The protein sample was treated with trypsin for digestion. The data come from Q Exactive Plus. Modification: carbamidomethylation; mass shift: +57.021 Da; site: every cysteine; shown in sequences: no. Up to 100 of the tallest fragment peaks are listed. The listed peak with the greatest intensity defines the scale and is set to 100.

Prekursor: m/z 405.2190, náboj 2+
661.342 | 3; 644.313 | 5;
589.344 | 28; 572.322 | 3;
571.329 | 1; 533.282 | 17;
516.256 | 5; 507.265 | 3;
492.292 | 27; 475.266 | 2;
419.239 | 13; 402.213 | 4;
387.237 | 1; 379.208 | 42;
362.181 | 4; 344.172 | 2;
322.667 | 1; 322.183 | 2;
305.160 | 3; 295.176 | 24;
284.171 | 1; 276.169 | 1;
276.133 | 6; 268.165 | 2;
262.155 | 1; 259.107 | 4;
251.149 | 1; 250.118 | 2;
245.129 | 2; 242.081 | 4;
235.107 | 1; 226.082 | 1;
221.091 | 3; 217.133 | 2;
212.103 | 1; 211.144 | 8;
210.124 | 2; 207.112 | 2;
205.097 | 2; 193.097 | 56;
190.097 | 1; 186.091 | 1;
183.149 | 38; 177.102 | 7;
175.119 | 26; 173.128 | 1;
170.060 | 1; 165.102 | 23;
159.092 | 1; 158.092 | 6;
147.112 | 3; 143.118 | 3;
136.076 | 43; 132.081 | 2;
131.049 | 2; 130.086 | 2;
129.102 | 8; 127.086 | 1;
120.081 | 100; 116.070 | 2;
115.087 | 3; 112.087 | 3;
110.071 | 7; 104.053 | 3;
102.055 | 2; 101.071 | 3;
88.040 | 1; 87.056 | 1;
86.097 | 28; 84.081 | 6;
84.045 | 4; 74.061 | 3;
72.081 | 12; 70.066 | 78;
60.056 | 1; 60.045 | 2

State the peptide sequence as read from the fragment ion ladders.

The precursor has m/z 405.2190 and charge 2+, which gives a neutral mass of 808.423 Da.

y ladder (C-terminus first), start = water + proton (19.018):
y1 175.119: +156.101 = R
y2 322.183: +147.064 = F
y3 379.208: +57.025 = G
y4 492.292: +113.084 = L/I
y5 589.344: +97.052 = P
Remaining mass between the last y ion and MH+: 220.09 = a gap that fits G + Y (order open)

Sequence with mass gaps: (220.09 Da)PLGFR. Mass does not tell L from I, so L stands for either.

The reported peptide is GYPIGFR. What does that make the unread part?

Gap 220.09 -> GY (220.085)
The whole peptide comes to 808.423 Da, against 808.423 measured.

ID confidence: firm
What each peak is: 120.081 Imm-F | 70.066 Imm-P | 193.097 a_2 | 136.076 Imm-Y | 379.208 y_3 | 183.149 internal-PI-CO | 86.097 Imm-L/I | 589.344 y_5 | 492.292 y_4 | 175.119 y_1 | 295.176 y_5++ | 211.144 internal-PI | 177.102 internal-GF-CO | 158.092 y_1-NH3 | 362.181 y_3-NH3 | 221.091 b_2 | 112.087 Imm-R-NH3 | 305.160 y_2-NH3 | 572.322 y_5-NH3 | 268.165 internal-PIG | 322.183 y_2 | 205.097 internal-GF | 475.266 y_4-NH3